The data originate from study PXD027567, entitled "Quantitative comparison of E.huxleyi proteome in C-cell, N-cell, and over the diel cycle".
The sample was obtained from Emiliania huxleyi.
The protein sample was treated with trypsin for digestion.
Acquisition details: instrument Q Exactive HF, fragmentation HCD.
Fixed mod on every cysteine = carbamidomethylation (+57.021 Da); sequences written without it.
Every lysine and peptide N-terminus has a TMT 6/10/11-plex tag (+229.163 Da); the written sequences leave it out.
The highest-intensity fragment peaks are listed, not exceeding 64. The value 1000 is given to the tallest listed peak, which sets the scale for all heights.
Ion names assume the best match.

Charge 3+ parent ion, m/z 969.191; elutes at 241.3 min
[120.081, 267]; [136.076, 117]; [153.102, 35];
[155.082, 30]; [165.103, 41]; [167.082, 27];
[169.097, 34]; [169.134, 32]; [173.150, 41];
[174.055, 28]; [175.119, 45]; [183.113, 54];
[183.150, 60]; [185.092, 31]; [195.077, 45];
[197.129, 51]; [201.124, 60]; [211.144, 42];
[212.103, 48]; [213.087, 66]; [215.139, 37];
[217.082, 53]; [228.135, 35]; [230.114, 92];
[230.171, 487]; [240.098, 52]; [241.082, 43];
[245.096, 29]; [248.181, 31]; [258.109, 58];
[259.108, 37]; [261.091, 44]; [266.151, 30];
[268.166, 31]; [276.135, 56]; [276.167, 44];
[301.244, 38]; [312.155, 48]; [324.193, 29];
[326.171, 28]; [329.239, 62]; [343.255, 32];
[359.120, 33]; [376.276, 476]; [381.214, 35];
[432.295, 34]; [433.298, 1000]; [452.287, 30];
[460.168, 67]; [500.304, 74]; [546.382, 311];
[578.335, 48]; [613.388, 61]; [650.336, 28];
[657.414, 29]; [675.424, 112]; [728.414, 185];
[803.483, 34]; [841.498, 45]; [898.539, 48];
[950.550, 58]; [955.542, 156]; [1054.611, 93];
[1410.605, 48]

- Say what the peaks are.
  376.276 (y1), 433.298 (y2), 546.382 (y3), 675.424 (y4), 803.483 (y5), 950.550 (y6), 329.239 (b1), 500.304 (b3), 613.388 (b4), 728.414 (b5), 841.498 (b6), 955.542 (b7), 1054.611 (b8), 657.414 (y4-H2O), 301.244 (a1), 183.113 (VT-H2O internal), 201.124 (VT internal), 212.103 (TQ-H2O internal), 217.082 (SE internal), 228.135 (NL internal), 230.114 (TQ internal), 240.098 (QE-H2O internal), 258.109 (QE internal), 276.135 (FQ internal), 359.120 (QDD internal), 460.168 (TQDD internal), 120.081 (imm F), 230.171 (cleaved tag)

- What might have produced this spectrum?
  VGNLDLNVTQDDLSELFQEIGK
Estimated probability: 0.99
Lower-ranked matches: none in contention

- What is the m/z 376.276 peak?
  The signal at m/z 376.276 corresponds to y1, namely the last residue (K), charge 1+.

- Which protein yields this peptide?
  RRM domain-containing protein (EHUX00137_LOCUS20151, A0A7S3WFJ0), residues 91 to 112 (shared; other genes: 2).

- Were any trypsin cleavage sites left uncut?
  No missed cleavages.